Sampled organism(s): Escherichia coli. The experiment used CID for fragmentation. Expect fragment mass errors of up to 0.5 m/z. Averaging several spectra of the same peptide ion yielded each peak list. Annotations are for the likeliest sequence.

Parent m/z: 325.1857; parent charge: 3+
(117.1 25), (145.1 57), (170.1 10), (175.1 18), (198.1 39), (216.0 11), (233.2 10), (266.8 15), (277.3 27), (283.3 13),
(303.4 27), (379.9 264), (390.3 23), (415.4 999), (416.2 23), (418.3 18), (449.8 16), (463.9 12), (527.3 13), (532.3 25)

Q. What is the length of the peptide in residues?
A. It contains 9 residues.

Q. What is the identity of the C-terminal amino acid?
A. It is arginine (R).

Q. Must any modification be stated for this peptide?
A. No modification to report.

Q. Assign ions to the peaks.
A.
- y2 +KR, 303.4
- y4 +ND, 532.3
- y6^2 +LI, 379.9
- y7^2 +A, 415.4
- y7^3, 277.3
- b2 +GS, 145.1
- b3-H2O, 198.1
- a2, 117.1

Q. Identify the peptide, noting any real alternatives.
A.
1. GSALINDKR: 0.99

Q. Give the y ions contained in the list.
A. y2, y4, y6 and y7.

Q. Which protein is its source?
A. Aspartate aminotransferase (aspC, P00509), residues 86 to 94.

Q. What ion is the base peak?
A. m/z 415.4, ion y7^2, the last 7 residues (ALINDKR), charge 2+.